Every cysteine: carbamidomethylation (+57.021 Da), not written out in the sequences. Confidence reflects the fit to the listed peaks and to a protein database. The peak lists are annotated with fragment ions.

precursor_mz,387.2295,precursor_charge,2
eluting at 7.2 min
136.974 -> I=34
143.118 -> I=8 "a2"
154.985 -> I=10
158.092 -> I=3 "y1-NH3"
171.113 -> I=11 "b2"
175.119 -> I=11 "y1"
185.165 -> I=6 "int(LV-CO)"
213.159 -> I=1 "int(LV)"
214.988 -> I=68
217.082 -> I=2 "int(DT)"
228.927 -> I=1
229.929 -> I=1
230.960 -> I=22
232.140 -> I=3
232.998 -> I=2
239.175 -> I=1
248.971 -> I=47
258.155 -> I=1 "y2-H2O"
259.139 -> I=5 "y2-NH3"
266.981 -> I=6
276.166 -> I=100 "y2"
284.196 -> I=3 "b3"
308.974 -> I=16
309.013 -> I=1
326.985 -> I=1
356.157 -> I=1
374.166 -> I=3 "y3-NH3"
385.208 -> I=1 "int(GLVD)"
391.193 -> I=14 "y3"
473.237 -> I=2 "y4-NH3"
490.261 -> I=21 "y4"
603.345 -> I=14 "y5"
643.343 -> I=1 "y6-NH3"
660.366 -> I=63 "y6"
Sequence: LGLVDTR
Match probability: 99%
Modified residues: none; Explained intensity: 56%; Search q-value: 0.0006; Observed mass: 772.444 Da; Order not fixed by the main ion series: none

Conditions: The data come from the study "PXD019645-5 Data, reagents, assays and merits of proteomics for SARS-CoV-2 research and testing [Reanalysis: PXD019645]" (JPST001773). The enzyme used for digestion was trypsin. Source instrument: Orbitrap Fusion Lumos.